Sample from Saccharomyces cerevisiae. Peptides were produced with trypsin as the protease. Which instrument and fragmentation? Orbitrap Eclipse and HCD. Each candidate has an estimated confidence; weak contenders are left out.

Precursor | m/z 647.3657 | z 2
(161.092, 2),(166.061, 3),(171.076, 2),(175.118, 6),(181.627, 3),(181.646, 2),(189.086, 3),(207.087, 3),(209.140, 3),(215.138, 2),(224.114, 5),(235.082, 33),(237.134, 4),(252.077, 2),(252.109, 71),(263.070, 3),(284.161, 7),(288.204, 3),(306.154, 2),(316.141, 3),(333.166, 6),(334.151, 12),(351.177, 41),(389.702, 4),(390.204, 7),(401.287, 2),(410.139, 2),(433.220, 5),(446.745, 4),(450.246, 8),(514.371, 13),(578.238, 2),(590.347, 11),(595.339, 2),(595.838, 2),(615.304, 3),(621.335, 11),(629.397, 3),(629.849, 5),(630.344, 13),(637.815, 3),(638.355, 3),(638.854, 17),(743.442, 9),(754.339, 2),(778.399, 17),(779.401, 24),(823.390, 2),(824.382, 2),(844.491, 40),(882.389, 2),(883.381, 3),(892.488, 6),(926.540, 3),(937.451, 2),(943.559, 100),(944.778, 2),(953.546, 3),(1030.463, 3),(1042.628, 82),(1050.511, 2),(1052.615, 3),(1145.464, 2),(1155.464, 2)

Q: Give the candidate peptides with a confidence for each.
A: NHVVTNDLLLR
Chance of being right: 0.99
Not ruled out: nothing close

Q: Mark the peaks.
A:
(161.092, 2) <none>,(166.061, 3) <none>,(171.076, 2) <none>,(175.118, 6) <y1>,(181.627, 3) <none>,(181.646, 2) <none>,(189.086, 3) <none>,(207.087, 3) <none>,(209.140, 3) <internal HV-CO>,(215.138, 2) <none>,(224.114, 5) <a2>,(235.082, 33) <b2-NH3>,(237.134, 4) <internal HV>,(252.077, 2) <none>,(252.109, 71) <b2>,(263.070, 3) <none>,(284.161, 7) <none>,(288.204, 3) <y2>,(306.154, 2) <none>,(316.141, 3) <none>,(333.166, 6) <none>,(334.151, 12) <b3-NH3>,(351.177, 41) <b3>,(389.702, 4) <none>,(390.204, 7) <none>,(401.287, 2) <y3>,(410.139, 2) <none>,(433.220, 5) <b4-NH3>,(446.745, 4) <none>,(450.246, 8) <b4>,(514.371, 13) <y4>,(578.238, 2) <none>,(590.347, 11) <y10^2>,(595.339, 2) <none>,(595.838, 2) <none>,(615.304, 3) <none>,(621.335, 11) <none>,(629.397, 3) <y5>,(629.849, 5) <none>,(630.344, 13) <none>,(637.815, 3) <none>,(638.355, 3) <precursor-H2O^2>,(638.854, 17) <precursor-NH3^2>,(743.442, 9) <y6>,(754.339, 2) <none>,(778.399, 17) <none>,(779.401, 24) <none>,(823.390, 2) <none>,(824.382, 2) <none>,(844.491, 40) <y7>,(882.389, 2) <none>,(883.381, 3) <none>,(892.488, 6) <none>,(926.540, 3) <y8-NH3>,(937.451, 2) <none>,(943.559, 100) <y8>,(944.778, 2) <none>,(953.546, 3) <none>,(1030.463, 3) <none>,(1042.628, 82) <y9>,(1050.511, 2) <none>,(1052.615, 3) <none>,(1145.464, 2) <none>,(1155.464, 2) <none>

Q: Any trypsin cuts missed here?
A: The peptide contains none.

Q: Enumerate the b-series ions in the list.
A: b2, b3 and b4.

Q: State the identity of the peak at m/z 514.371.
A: The ion y4 accounts for m/z 514.371: the last 4 residues (LLLR), charge 1+.

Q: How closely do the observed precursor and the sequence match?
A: Theoretical m/z 647.3673; mass error -2.5 ppm.